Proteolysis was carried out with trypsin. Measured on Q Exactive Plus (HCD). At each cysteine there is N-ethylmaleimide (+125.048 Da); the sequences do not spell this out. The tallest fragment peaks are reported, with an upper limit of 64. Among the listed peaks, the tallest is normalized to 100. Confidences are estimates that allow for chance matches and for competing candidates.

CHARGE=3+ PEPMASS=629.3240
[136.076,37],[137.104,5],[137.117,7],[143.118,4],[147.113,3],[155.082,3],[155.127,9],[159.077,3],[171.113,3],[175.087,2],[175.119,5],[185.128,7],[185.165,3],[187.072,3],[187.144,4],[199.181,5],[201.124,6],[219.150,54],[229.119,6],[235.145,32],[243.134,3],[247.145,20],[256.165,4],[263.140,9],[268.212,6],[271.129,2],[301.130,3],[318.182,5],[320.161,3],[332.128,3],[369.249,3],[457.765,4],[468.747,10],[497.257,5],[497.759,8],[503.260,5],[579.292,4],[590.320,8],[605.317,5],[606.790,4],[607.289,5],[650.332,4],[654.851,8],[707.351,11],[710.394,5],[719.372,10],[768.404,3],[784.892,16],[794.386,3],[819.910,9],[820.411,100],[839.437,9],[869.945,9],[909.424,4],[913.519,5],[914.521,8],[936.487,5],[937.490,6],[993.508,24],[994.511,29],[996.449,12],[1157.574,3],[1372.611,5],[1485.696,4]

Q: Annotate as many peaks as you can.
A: 155.127 y1 | 268.212 y2 | 605.317 y10^2 | 654.851 y11^2 | 719.372 y12^2 | 784.892 y13^2 | 820.411 y14^2 | 869.945 y15^2 | 247.145 b2 | 318.182 b3 | 137.117 y1-H2O | 219.150 a2 | 332.128 internal AME

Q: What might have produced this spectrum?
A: FVAMEVPR(+10)DEEFSALK(+8)
Reliability: firm, 99%

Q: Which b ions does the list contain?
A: b2 and b3.

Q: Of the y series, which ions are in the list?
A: y1, y2, y10, y11, y12, y13, y14 and y15.